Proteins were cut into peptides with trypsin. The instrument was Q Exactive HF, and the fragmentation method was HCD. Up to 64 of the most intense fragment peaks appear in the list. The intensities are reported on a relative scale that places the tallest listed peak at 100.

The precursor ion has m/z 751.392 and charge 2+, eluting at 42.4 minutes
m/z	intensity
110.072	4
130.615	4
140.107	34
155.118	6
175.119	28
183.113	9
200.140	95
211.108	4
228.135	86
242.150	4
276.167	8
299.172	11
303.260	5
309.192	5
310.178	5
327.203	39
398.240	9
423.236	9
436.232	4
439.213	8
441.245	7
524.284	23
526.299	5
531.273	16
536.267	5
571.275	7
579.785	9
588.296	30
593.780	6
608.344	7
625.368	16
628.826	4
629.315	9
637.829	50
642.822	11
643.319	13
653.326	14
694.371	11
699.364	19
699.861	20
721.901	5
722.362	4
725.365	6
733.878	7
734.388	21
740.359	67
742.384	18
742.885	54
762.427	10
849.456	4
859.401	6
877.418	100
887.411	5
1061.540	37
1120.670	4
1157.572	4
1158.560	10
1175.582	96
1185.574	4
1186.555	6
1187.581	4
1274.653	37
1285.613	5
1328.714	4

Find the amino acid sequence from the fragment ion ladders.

The uncharged mass of the precursor at m/z 751.392 (2+) is 1500.769 Da.

Reading the y ions from the C-terminus, with water plus a proton (19.018) as the start:
y1 175.119: +156.101 = R
y2 276.167: +101.048 = T
y3 423.236: +147.069 = F
y4 524.284: +101.048 = T
y5 653.326: +129.042 = E
y6 740.359: +87.033 = S
y7 877.418: +137.059 = H
y(n) 1061.540: +184.122 = maybe A + L/I; order not shown
y(n) 1175.582: +114.042 = N
y(n) 1274.653: +99.071 = V
Final y -> MH+: 227.12 = maybe A + R, or L/I + N, or Q + V; order not shown

Take a proton (1.007) as the start and read the b series from the N-terminus:
b2 228.135: +227.128 = maybe A + R, or L/I + N, or Q + V; order not shown
b3 327.203: +99.068 = V
b4 441.245: +114.042 = N
b(n) 625.368: +184.123 = maybe A + L/I; order not shown
b(n) 762.427: +137.059 = H
b(n) 849.456: +87.029 = S

That gives [227.128]VN[184.123]HSETFTR; these steps do not settle the rest.

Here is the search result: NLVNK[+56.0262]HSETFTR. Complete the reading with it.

The gap of 227.128 is NL, calculated 227.127.
The gap of 184.123 is K[+56.0262], calculated 184.121.
Calculated mass 1500.768 Da; observed 1500.769 Da.

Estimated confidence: 90%
Labelled peaks: y1 (175.12) | y2 (276.17) | y3 (423.24) | y4 (524.28) | y5 (653.33) | y6 (740.36) | y7 (877.42) | y7^2 (439.21) | y8 (1061.54) | y8^2 (531.27) | y9 (1175.58) | y9^2 (588.30) | y10 (1274.65) | y10^2 (637.83) | y11^2 (694.37) | b2 (228.14) | b3 (327.20) | b4 (441.25) | b5 (625.37) | b6 (762.43) | b7 (849.46) | y7-H2O (859.40) | y9-H2O (1157.57) | y9-NH3 (1158.56) | y9-NH3^2 (579.79) | y10-H2O^2 (628.83) | y10-NH3^2 (629.32) | b2-NH3 (211.11) | b3-H2O (309.19) | b3-NH3 (310.18) | b5-NH3 (608.34) | a2 (200.14) | p-H2O^2 (742.38) | p-NH3^2 (742.89) | internal NK[+56.0262] (299.17) | internal VNK[+56.0262] (398.24) | internal NK[+56.0262]H (436.23) | imm H (110.07)